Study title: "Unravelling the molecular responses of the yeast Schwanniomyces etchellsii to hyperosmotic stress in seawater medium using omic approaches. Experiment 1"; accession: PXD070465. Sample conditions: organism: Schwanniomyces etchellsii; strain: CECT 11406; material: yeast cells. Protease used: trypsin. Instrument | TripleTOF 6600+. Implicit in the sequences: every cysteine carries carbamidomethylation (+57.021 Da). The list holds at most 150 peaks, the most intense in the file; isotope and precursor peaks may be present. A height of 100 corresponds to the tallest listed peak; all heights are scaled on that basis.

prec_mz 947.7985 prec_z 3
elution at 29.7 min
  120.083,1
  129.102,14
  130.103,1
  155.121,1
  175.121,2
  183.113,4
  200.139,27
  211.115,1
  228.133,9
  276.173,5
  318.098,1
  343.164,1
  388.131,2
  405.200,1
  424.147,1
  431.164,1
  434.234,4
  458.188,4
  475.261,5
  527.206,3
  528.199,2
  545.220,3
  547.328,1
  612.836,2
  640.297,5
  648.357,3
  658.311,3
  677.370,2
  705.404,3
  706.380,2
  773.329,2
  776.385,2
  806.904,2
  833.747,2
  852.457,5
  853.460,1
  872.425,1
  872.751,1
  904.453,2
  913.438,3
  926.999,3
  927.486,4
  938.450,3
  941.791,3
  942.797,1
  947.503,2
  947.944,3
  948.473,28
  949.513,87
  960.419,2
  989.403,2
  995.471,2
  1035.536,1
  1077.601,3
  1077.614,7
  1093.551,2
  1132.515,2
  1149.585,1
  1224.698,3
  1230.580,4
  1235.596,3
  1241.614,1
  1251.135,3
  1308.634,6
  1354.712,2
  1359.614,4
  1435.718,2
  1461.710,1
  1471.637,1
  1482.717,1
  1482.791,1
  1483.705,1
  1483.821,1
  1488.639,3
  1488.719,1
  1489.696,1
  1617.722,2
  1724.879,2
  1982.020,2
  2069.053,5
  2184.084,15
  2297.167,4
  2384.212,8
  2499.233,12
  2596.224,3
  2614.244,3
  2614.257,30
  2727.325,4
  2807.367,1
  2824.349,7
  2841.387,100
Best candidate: NLDDSIDSEKLEEEFKPFGTITSAR
Confidence: confident
Theoretical neutral mass: 2840.3716 Da | Backbone bonds with an ion: 22 of 24 | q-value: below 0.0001 | Order not fixed by the main ion series: F18-G19, T22-S23
Ion assignments: [(175.121, "y1"), (434.234, "y4"), (547.328, "y5"), (648.357, "y6"), (852.457, "y8"), (949.513, "y9"), (475.261, "y9 2+"), (1077.601, "y10"), (1224.698, "y11"), (612.836, "y11 2+"), (677.370, "y12 2+"), (1724.879, "y15"), (926.999, "y16 2+"), (1982.020, "y17"), (2069.053, "y18"), (2184.084, "y19"), (2297.167, "y20"), (2384.212, "y21"), (2499.233, "y22"), (833.747, "y22 3+"), (2614.257, "y23"), (2727.325, "y24"), (228.133, "b2"), (343.164, "b3"), (458.188, "b4"), (545.220, "b5"), (658.311, "b6"), (773.329, "b7"), (989.403, "b9"), (1230.580, "b11"), (1359.614, "b12"), (1617.722, "b14"), (995.471, "b17 2+"), (2596.224, "b23"), (1241.614, "y22-NH3 2+"), (527.206, "b5-H2O"), (528.199, "b5-NH3"), (640.297, "b6-H2O"), (1471.637, "b13-NH3"), (200.139, "a2"), (941.791, "parent-H2O 3+"), (2841.387, "parent"), (276.173, "FK internal"), (120.083, "immonium F"), (853.460, "y8 M+1")]